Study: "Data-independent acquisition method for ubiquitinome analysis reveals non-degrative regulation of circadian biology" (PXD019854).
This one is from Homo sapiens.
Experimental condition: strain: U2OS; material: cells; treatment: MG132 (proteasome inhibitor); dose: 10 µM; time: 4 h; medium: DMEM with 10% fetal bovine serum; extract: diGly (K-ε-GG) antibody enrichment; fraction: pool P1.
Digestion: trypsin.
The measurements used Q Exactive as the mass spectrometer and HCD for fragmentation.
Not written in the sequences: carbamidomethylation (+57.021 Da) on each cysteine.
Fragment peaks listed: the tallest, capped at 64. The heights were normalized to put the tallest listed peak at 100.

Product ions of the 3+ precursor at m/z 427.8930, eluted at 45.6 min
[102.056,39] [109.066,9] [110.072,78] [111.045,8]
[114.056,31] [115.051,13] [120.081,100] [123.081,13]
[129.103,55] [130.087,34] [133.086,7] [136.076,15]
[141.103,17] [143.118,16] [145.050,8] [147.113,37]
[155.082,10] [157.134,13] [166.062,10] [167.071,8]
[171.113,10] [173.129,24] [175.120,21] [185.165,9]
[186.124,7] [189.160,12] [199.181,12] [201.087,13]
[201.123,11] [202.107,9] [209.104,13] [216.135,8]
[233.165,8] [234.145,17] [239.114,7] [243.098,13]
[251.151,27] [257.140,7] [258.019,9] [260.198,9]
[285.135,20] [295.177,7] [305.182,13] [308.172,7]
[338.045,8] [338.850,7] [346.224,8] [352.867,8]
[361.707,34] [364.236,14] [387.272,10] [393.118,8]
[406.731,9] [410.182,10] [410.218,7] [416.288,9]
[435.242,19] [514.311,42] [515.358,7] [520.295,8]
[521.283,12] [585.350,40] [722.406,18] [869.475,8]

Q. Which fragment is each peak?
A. 175.120 = y1+ +R; 514.311 = y3+ +PK(+114.04); 585.350 = y4+ +A; 722.406 = y5+ +H; 361.707 = y5++; 869.475 = y6+ +F; 435.242 = y6++; 520.295 = y8++ +AV; 114.056 = b1+ +(+42.01)-A; 243.098 = b2+ +E; 102.056 = imm E; 110.072 = imm H; 120.081 = imm F

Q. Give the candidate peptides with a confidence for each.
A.
#1 (+42.01)-AEAVFHAPK(+114.04)R (confidence 90%)

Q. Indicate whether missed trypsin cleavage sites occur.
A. The peptide contains none.

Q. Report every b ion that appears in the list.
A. b1 and b2.